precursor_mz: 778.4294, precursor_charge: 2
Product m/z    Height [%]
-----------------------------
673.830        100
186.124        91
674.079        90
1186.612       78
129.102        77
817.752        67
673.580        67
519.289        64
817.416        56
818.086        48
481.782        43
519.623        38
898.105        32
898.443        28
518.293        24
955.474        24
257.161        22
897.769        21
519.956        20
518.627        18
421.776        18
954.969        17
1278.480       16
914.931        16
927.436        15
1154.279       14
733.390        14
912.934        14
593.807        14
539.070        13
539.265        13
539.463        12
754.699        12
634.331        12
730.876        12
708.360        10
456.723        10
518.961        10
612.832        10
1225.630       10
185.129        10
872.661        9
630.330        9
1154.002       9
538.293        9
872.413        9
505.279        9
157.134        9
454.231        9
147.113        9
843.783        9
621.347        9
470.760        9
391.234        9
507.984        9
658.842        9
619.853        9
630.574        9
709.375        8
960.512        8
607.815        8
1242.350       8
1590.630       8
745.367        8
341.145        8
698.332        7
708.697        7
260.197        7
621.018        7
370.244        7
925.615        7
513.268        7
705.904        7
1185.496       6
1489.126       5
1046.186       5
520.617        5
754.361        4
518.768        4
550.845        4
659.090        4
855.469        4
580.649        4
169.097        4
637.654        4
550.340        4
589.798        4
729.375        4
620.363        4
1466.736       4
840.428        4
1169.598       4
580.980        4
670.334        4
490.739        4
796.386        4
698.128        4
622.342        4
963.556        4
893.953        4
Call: IAGKPENIVENMIK
Probability correct: 90%
PTMs: none
Molecular formula: C68H118N18O21S
Precursor mass error: +0.2 ppm
Bonds covered: 9 of 13
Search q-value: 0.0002
Residues the ladder does not order: I1-A2, G3-K4, P5-E6, N7-I8
Interpreted peaks: 1186.612 [y10], 129.102 [y1-18], 733.390 [y6], 593.807 [y10(2+)], 634.331 [y5], 185.129 [b2], 505.279 [y4], 157.134 [a2], 147.113 [y1], 391.234 [y3], 960.512 [y8], 260.197 [y2], 370.244 [b4], 1169.598 [y10-17]

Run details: Digestion protease: trypsin. Instrument used: Q Exactive.